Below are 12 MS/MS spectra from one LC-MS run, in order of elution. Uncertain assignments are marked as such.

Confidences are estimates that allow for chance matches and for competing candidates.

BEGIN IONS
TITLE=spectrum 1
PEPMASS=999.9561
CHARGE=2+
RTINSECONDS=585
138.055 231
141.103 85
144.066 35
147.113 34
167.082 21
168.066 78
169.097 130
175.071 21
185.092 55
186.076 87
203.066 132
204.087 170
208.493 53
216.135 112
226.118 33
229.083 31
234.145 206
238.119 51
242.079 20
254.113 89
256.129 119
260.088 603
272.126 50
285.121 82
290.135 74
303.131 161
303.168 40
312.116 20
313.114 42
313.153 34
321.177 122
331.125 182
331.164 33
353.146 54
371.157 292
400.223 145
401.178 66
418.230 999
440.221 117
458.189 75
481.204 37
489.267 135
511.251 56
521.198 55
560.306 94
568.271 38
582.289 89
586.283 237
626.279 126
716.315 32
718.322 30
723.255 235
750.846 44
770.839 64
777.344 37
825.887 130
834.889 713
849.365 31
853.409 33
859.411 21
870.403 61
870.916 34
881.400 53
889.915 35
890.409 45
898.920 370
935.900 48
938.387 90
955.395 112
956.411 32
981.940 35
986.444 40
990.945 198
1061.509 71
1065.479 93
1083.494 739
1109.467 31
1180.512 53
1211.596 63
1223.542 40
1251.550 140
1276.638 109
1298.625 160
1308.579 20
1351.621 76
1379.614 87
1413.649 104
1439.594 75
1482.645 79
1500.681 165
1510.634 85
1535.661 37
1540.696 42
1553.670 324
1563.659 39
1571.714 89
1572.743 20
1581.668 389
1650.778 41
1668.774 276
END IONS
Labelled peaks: 147.11: y1, 234.15: y2, 321.18: y3, 418.23: y4, 489.27: y5, 560.31: y6, 1061.51: y11, 1276.64: y13, 1413.65: y14, 1500.68: y15, 750.85: y15(2+), 1571.71: y16, 1668.77: y17, 834.89: y17(2+), 870.40: y18(2+), 898.92: y19(2+), 203.07: b2, 260.09: b3, 331.13: b4, 723.26: b8, 938.39: b10, 1439.59: b15, 1510.63: b16, 1581.67: b17, 216.14: y2-H2O, 303.17: y3-H2O, 400.22: y4-H2O, 859.41: y9-H2O, 825.89: y17-H2O(2+), 889.92: y19-H2O(2+), 890.41: y19-NH3(2+), 242.08: b3-H2O, 313.11: b4-H2O, 481.20: b6-H2O, 1563.66: b17-H2O, 175.07: a2, 303.13: a4, 1553.67: a17, 990.95: precursor-H2O(2+), 141.10: internal AP-CO, 167.08: internal PS-H2O, 169.10: internal AP, 185.09: internal PS, 226.12: internal GAP, 238.12: internal PAS-H2O, 254.11: internal PSS-H2O, 256.13: internal PAS, 272.13: internal PSS, 353.15: internal D[+21.9819]SK
Plausible peptides:
1. SDGAPASDSKPSSTEAAPSSK with a sodium ion in place of a proton (+21.982 Da) (unlocalised)	high

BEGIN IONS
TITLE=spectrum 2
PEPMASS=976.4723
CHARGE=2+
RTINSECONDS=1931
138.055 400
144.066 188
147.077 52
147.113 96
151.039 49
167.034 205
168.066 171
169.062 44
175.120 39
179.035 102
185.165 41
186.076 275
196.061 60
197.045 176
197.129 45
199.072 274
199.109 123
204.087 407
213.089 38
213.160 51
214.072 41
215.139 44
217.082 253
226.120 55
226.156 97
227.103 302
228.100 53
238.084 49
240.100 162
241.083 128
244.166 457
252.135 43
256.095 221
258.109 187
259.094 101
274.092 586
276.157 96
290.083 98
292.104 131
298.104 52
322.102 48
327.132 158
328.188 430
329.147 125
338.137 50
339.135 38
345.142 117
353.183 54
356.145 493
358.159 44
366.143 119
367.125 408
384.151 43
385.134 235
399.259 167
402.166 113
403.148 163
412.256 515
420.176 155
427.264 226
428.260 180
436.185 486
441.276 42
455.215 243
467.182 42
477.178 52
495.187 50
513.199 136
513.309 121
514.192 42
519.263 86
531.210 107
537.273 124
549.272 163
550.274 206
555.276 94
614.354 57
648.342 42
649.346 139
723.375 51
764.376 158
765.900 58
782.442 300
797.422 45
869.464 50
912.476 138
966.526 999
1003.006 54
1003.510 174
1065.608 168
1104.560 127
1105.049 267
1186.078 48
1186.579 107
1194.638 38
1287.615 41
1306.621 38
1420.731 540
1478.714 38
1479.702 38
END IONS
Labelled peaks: 147.11: y1, 244.17: y2, 412.26: y4, 513.31: y5, 614.35: y6, 782.44: y8, 869.46: y9, 966.53: y10, 1065.61: y11, 1194.64: y12, 1420.73: y14, 403.15: b4, 531.21: b5, 226.16: y2-H2O, 765.90: y15-H2O(2+), 169.06: b2-H2O, 256.10: b3-H2O, 385.13: b4-H2O, 513.20: b5-H2O, 327.13: internal SEQ-H2O, 338.14: internal PEE-H2O, 345.14: internal SEQ, 353.18: internal PSPA, 356.15: internal PEE, 358.16: internal EEV, 402.17: internal GSEQ, 455.22: internal PEEV, 555.28: internal PSPATT
Plausible peptides:
1. EGSEQPEEVPSPATTPAPK as its M+1 isotope	very high

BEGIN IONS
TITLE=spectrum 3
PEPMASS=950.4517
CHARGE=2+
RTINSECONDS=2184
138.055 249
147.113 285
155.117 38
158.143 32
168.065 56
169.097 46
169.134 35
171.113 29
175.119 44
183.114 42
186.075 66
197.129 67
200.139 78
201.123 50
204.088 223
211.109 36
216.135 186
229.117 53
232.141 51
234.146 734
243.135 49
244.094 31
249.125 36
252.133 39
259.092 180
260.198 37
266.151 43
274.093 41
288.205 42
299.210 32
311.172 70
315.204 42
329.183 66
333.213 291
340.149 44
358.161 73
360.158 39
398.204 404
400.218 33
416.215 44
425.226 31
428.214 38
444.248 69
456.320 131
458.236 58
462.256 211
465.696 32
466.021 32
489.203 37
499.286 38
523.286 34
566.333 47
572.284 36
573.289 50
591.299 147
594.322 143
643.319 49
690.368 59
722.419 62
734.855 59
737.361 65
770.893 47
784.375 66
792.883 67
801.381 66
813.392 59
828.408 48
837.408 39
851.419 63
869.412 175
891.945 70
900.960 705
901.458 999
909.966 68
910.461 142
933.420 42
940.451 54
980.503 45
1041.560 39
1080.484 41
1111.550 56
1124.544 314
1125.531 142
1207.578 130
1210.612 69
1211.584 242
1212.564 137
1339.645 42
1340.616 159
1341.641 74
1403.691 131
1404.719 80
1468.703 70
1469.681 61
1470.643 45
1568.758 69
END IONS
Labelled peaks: 175.12: y1, 232.14: y2, 458.24: y4, 572.28: y5, 643.32: y6, 869.41: y8, 940.45: y9, 1124.54: y11, 1211.58: y12, 1340.62: y13, 197.13: b2-H2O, 428.21: b5-H2O, 573.29: y5 M+1
Plausible peptides:
1. ITSGSLESPSAPEANPEGR as its M+1 isotope	high

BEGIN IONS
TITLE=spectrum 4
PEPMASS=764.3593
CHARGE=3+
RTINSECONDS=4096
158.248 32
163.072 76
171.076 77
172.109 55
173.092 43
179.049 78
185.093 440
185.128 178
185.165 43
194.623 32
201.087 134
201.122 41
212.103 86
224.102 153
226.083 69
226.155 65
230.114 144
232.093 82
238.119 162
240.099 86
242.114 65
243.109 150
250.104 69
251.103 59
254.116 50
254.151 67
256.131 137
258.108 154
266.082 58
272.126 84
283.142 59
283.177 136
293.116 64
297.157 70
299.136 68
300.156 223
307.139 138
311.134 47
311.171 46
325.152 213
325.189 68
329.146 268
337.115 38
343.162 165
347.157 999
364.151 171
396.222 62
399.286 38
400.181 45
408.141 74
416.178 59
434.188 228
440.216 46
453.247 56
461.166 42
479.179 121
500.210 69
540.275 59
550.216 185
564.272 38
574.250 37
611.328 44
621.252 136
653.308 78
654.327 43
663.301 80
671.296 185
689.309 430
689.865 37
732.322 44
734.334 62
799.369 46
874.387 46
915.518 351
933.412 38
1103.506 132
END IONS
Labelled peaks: 163.07: y2, 250.10: y3, 347.16: y4, 434.19: y5, 689.31: y8, 185.13: b2, 300.16: b3, 663.30: b6, 734.33: b7, 1103.51: b12, 232.09: y3-H2O, 329.15: y4-H2O, 416.18: y5-H2O, 671.30: y8-H2O, 799.37: y9-H2O, 574.25: b5-H2O, 874.39: b9-H2O, 212.10: internal GPG, 224.10: internal PSG-H2O, 230.11: internal AAS, 238.12: internal PGT-H2O, 242.11: internal PSG, 254.12: internal EAA-H2O, 254.15: internal PGV, 256.13: internal PGT, 272.13: internal EAA, 283.14: internal QPG, 311.17: internal GPGV, 325.19: internal PGVA, 343.16: internal PGTS, 364.15: internal YEA, 396.22: internal PGVAA, 400.18: internal AAEQ, 408.14: internal DYE, 440.22: internal PGTSP, 479.18: internal ADYE
Plausible peptides:
1. IADYEAASAGPGVAAEQPGTSPSGS as its M+1 isotope	high

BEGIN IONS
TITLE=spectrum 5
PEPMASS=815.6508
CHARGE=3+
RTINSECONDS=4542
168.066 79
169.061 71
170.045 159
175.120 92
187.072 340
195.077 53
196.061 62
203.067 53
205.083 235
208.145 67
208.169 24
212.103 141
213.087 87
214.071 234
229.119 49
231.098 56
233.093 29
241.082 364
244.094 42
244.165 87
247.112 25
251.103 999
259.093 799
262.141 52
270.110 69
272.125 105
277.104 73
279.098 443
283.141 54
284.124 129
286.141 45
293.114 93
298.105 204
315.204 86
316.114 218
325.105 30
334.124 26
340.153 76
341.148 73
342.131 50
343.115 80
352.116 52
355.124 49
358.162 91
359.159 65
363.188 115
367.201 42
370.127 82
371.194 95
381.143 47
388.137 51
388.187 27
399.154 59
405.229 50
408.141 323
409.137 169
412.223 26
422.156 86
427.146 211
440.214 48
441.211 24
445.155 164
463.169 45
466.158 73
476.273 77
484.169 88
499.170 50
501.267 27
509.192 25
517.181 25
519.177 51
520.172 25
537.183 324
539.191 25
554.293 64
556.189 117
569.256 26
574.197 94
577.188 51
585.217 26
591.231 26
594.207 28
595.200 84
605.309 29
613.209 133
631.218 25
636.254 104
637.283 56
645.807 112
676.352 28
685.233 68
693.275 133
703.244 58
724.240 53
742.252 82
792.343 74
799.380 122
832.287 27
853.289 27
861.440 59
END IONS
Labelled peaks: 175.12: y1, 259.09: b2, 388.14: b3, 517.18: b4, 574.20: b5, 703.24: b6, 832.29: b7, 241.08: b2-H2O, 370.13: b3-H2O, 499.17: b4-H2O, 556.19: b5-H2O, 685.23: b6-H2O, 231.10: a2
Plausible peptides:
1. EEEEGEEGEEEGDDKDDYWR	low

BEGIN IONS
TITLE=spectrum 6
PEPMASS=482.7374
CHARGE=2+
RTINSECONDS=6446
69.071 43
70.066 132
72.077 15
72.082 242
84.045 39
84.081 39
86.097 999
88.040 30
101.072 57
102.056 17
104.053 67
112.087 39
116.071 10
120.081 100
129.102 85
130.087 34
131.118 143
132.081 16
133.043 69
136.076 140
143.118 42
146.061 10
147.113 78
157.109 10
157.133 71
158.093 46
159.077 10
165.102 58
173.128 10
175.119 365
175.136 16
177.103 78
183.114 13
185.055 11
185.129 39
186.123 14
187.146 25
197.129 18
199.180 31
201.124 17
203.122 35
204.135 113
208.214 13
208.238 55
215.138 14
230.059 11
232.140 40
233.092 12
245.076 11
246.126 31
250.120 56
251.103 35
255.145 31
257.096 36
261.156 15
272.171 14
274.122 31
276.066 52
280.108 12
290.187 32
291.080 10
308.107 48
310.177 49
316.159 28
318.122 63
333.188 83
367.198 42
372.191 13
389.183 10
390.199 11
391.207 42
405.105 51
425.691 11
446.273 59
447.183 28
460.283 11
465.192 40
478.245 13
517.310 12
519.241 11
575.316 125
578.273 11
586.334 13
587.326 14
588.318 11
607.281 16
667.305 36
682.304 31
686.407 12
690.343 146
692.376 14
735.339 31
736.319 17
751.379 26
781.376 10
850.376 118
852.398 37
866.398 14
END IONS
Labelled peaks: 175.12: y1, 232.14: y2, 333.19: y3, 446.27: y4, 575.32: y5, 690.34: y6, 850.38: y7, 425.69: y7(2+), 274.12: b2, 157.11: y1-H2O, 158.09: y1-NH3, 316.16: y3-NH3, 246.13: a2, 405.11: internal C[+57.0215]DE, 84.05: immonium E-H2O, 86.10: immonium L/I, 88.04: immonium D, 102.06: immonium E, 112.09: immonium R-NH3, 133.04: immonium C(cam)
Plausible peptides:
1. IC[+57.0215]DEITGR as its M+1 isotope	high
2. LC[+57.0215]DELTGR as its M+1 isotope	very low

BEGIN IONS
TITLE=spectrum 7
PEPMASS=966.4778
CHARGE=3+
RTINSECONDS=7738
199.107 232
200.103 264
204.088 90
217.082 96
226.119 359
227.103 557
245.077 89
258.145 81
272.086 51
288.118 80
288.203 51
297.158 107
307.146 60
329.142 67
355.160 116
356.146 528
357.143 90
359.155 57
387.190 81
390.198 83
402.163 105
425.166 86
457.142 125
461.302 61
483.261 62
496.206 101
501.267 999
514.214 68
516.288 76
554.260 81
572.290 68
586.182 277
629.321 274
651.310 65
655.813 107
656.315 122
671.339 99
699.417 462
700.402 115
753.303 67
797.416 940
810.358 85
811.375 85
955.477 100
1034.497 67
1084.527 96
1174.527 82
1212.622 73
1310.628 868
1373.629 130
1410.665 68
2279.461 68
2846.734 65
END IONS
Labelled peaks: 501.27: y4, 629.32: y6, 797.42: y8, 955.48: y10, 1084.53: y11, 1310.63: y13, 655.81: y13(2+), 258.15: b3, 387.19: b4, 671.34: b7, 1174.53: b12, 1373.63: b14, 483.26: y4-H2O, 1410.67: y28-H2O(2+), 554.26: b6-H2O, 199.11: internal PE-CO, 200.10: internal AQ, 217.08: internal SE, 226.12: internal PQ, 227.10: internal PE, 288.12: internal SAE, 297.16: internal APQ, 355.16: internal PQE, 356.15: internal PEE, 359.16: internal SAEA, 402.16: internal SEGQ, 514.21: internal PEESA, 656.32: y13(2+) M+1
Plausible peptides:
1. GLSEGQVESSAEAQIVPEESAPAGAPQEK as its M+2 isotope	high

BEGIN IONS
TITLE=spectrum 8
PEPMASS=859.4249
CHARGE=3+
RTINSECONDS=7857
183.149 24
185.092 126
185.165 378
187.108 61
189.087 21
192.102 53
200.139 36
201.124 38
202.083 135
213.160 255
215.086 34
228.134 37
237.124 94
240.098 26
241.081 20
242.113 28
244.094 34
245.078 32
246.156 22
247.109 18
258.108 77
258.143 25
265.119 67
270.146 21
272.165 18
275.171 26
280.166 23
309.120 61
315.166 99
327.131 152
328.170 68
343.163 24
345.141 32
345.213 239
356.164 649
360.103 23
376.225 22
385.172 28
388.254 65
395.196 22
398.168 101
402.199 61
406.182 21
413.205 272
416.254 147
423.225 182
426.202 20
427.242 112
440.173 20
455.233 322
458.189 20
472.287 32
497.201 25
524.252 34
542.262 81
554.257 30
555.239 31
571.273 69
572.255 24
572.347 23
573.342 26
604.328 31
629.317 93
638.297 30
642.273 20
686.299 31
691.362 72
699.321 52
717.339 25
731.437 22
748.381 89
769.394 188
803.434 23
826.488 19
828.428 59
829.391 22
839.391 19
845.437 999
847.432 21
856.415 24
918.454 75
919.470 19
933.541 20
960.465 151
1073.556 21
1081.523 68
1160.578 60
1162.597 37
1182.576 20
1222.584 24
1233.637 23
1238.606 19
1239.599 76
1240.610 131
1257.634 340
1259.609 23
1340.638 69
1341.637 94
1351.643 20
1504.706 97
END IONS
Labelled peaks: 275.17: y2, 388.25: y3, 604.33: y5, 691.36: y6, 748.38: y7, 845.44: y8, 423.23: y8(2+), 960.47: y9, 1073.56: y10, 1160.58: y11, 1257.63: y12, 629.32: y12(2+), 356.16: b3, 455.23: b4, 542.26: b5, 769.39: b7, 856.42: b8, 258.14: y2-NH3, 1239.60: y12-H2O, 1240.61: y12-NH3, 1341.64: y13-NH3, 524.25: b5-H2O, 638.30: b6-H2O, 839.39: b8-NH3, 215.09: a2, 328.17: a3, 828.43: a8, 185.09: internal PS, 185.17: internal VL-CO, 187.11: internal VS, 189.09: internal ST, 200.14: internal NL-CO, 201.12: internal LS, 202.08: internal SN, 213.16: internal VL, 228.13: internal NL, 242.11: internal PGS, 315.17: internal SNL, 402.20: internal SNLS, 413.21: internal PSLD, 458.19: internal PGSSE, 571.27: internal PGSSEL
Plausible peptides:
1. C[+39.9949]VLVSNLSSTSSTPSLDPGSSELQK	moderate

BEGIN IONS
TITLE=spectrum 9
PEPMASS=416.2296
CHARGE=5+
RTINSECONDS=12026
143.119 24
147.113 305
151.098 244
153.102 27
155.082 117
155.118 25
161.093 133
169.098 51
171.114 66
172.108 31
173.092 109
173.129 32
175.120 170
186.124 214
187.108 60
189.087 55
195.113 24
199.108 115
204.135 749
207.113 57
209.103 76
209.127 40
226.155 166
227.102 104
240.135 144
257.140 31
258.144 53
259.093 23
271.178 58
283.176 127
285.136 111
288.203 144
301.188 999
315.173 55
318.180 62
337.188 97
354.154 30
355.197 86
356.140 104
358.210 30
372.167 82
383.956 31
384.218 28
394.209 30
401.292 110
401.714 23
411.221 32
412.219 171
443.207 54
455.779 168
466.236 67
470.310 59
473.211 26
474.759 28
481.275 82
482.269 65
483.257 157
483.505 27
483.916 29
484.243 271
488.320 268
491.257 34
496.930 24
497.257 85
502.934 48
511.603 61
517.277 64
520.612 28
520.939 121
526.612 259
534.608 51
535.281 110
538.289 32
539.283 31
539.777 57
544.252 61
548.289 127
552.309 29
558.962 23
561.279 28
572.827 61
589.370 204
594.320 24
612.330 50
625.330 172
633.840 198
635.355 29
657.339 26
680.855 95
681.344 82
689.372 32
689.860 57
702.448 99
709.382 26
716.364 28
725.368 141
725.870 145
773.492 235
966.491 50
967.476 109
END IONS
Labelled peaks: 147.11: y1, 204.14: y2, 301.19: y3, 151.10: y3(2+), 226.16: b2, 355.20: b3, 484.24: b4, 612.33: b5, 709.38: b6, 548.29: b9(2+), 625.33: b11(2+), 689.37: b12(2+), 502.93: b13(3+), 526.61: b14(3+), 558.96: b15(3+), 186.12: y2-H2O, 187.11: y2-NH3, 283.18: y3-H2O, 481.28: y5-H2O, 552.31: y6-H2O, 209.13: b2-NH3, 337.19: b3-H2O, 169.10: b3-H2O(2+), 466.24: b4-H2O, 594.32: b5-H2O, 474.76: b8-H2O(2+), 539.28: b9-H2O(2+), 539.78: b9-NH3(2+), 680.86: b12-NH3(2+), 155.08: internal PG, 171.11: internal PT-CO, 199.11: internal PT, 227.10: internal PE, 240.14: internal EK-H2O, 258.14: internal EK, 259.09: internal EE, 412.22: internal EPGK, 483.26: internal PGKEA
Plausible peptides:
1. KPEEKPKEEPGKEAPTPGK as its M+1 isotope	very high

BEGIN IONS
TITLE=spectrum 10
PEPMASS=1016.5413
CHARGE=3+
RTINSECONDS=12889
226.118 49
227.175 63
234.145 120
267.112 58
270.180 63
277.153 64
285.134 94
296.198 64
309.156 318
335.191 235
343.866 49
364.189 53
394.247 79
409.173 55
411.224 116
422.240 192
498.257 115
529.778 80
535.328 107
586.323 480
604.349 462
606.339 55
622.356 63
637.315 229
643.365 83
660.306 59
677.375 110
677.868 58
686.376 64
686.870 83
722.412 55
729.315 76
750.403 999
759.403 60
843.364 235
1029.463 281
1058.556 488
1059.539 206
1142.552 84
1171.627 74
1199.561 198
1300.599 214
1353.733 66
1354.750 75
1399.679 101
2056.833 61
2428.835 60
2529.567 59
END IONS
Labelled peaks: 234.15: y2, 335.19: y3, 498.26: y4, 729.32: y6, 843.36: y7, 1029.46: y9, 1142.55: y10, 1199.56: y11, 1300.60: y12, 1399.68: y13, 637.32: b6, 750.40: b7, 1058.56: b10, 1171.63: b11, 1353.73: b13-H2O, 1354.75: b13-NH3, 227.18: internal IL, 277.15: internal YL, 309.16: internal PPN, 411.22: internal PEAI, 422.24: internal IPPN, 622.36: internal PPNILS
Plausible peptides:
1. IPEPEAIPPNILSYLVTGISVNC[+57.0215]AYTSK as its M+1 isotope	very high

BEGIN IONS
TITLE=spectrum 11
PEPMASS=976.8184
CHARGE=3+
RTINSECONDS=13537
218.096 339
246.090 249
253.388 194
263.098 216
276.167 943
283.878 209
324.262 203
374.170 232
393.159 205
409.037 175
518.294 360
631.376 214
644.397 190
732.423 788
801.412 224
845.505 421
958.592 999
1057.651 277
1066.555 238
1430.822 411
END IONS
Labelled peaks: 276.17: y2, 518.29: y4, 631.38: y5, 732.42: y6, 845.51: y7, 958.59: y8, 1057.65: y9, 1430.82: y13, 246.09: b2, 393.16: b3, 218.10: a2
Plausible peptides:
1. NMFDGDQTESC[+57.0215]LVSGTQVLLTLLETR as its M+1 isotope	high

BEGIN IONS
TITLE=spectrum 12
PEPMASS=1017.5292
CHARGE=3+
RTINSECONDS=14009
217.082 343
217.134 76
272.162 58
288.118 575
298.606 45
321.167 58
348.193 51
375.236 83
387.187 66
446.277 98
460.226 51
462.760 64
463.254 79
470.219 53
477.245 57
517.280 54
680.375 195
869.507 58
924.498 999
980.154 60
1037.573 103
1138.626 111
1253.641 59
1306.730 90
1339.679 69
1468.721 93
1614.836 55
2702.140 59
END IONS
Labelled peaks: 375.24: y3, 446.28: y4, 680.38: y6, 924.50: y8, 1037.57: y9, 1138.63: y10, 1339.68: y12, 217.08: b2, 288.12: b3, 387.19: b4, 1468.72: b14, 470.22: b5-H2O, 272.16: internal AVT, 348.19: internal LSF, 463.25: internal LSYV
Plausible peptides:
1. SEAVTGNLSYVLSFLESNTLPFSFASLR as its M+1 isotope	moderate
2. SEAVTGN[+0.9840]LSYVLSFLESNTLPFSFASLR	very low
3. SEAVTGNLSYVLSFLESN[+0.9840]TLPFSFASLR	very low

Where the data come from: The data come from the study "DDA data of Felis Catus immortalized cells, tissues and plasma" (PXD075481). The sample was sourced from Felis catus. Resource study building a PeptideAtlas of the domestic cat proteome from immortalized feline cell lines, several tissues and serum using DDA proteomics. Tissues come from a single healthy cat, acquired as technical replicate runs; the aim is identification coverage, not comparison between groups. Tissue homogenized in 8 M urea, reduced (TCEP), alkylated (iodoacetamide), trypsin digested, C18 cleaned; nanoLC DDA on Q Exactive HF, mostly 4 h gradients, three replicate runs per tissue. The sample: material: brain tissue; health: healthy. Cleavage enzyme: trypsin. Mass spectrometer Q Exactive HF, fragmentation HCD.